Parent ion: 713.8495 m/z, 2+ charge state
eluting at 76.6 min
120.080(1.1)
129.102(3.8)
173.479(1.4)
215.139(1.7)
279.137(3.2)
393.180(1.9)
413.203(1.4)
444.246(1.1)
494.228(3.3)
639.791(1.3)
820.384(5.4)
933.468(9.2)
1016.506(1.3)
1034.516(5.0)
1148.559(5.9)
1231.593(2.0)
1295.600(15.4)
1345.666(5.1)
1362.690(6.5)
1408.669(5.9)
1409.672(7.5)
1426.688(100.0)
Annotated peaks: y2 +M(+15.99)L 279.137, y3 +N 393.180, y4 +T 494.228, b4 444.246, b7 +FND 820.384, b8 +I 933.468, b9 +T 1034.516, b10 +N 1148.559, b11 +M(+15.99) 1295.600, y2-CH4SO 215.139, b9-H2O 1016.506, b11-CH4SO 1231.593, b11-NH3++ 639.791, p 1426.688, imm F 120.080
Putative peptide: KLSDFNDITNM(+15.99)L, near certain
Mods: oxidation on M11
Calculated monoisotopic mass: 1425.6810 Da
Precursor mass error: +2.4 ppm
Cleavages seen: 6 of 11
Species: Homo sapiens

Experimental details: This one is from Homo sapiens. Experimental condition: run type: fraction series; strain: SK-N-MC expressing HLA-A*02:01; material: cells; health: Ewing sarcoma; treatment: untreated; extract: HLA class I peptides (bb7.2 immunoprecipitation); fraction: 3. No protease was used to prepare these peptides. Recorded on Orbitrap Fusion.